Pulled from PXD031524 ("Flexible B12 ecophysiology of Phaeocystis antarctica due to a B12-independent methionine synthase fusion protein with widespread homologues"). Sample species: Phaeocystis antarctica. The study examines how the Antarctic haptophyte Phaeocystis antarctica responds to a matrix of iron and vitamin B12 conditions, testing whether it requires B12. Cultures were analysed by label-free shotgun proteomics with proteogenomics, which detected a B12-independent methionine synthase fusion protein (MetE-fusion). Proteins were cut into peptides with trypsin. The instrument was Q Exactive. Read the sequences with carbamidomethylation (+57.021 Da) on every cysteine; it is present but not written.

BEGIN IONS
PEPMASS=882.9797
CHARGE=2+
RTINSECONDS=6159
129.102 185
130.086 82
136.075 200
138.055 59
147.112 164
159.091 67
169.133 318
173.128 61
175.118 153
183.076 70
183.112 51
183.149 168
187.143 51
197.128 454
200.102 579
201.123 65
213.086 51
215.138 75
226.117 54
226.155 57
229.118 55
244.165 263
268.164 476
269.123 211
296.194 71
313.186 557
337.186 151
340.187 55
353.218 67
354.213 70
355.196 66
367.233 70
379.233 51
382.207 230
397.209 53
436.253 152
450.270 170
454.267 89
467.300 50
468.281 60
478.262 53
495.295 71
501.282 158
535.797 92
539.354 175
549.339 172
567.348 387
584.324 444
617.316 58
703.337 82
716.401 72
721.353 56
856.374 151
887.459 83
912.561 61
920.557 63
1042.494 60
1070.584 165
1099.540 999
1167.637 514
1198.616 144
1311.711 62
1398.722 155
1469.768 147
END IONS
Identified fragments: 147.112 is y1, 244.165 is y2, 501.282 is y4, 703.337 is y6, 887.459 is y8, 1099.540 is y10, 1198.616 is y11, 1311.711 is y12, 1398.722 is y13, 1469.768 is y14, 197.128 is b2, 296.194 is b3, 367.233 is b4, 454.267 is b5, 567.348 is b6, 129.102 is y1-H2O, 130.086 is y1-NH3, 226.155 is y2-H2O, 436.253 is b5-H2O, 549.339 is b6-H2O, 169.133 is a2, 539.354 is a6, 268.164 is internal PVA, 355.196 is internal PVAS, 397.209 is internal PDAL, 468.281 is internal PVASL, 159.091 is W immonium
Interpretation: VPVASLVPDALSDWAPK - 99%
PTMs: none
Calculated mass: 1763.9458 Da
Error: -0.5 ppm
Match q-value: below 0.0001
Protein match: Homoserine dehydrogenase (PANT1444_LOCUS6602, A0A7S0HGW6)
Species: Phaeocystis antarctica
Precursor neutral mass: 1763.945 Da
Likely co-fragmented peptide: AQLIPGNILPLESMPPGTVVNQVEK, 3+, precursor 882.15. Ions: 200.102 is b2, 313.186 is b3, 920.557 is b9, 1070.584 is y10, 1167.637 is y11